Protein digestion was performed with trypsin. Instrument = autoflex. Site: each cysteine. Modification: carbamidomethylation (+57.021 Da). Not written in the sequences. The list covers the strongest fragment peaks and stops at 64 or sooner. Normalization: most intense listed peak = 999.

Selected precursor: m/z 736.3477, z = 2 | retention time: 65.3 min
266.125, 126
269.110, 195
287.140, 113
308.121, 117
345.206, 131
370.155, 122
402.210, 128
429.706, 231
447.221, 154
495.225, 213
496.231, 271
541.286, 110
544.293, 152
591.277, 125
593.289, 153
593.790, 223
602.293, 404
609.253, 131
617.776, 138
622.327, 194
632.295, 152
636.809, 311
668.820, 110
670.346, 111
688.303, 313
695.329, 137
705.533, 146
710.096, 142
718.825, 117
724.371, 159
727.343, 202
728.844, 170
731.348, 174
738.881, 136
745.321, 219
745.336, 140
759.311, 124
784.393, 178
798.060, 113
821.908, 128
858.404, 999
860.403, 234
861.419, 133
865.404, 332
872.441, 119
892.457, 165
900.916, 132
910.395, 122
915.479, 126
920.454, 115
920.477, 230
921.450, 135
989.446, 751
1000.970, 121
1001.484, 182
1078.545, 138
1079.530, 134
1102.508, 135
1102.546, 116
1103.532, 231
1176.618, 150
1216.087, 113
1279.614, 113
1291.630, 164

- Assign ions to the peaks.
  266.125,b2
269.110,y2
370.155,y3
429.706,b8(2+)
495.225,b9(2+)
593.289,b11-18(2+)
593.790,b11-17(2+)
602.293,b11(2+)
636.809,b12-18(2+)
688.303,b6
727.343,parent-18(2+)
745.321,b7
784.393,y7
858.404,b8
989.446,b9
1102.546,b10

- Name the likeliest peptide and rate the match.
  HQSTSFGLMLTSY
Confidence: 99%

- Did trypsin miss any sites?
  Zero.

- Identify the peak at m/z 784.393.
  It is y7 at m/z 784.393: the last 7 residues (GLMLTSY), charge 1+.

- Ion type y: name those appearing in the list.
  y2, y3 and y7.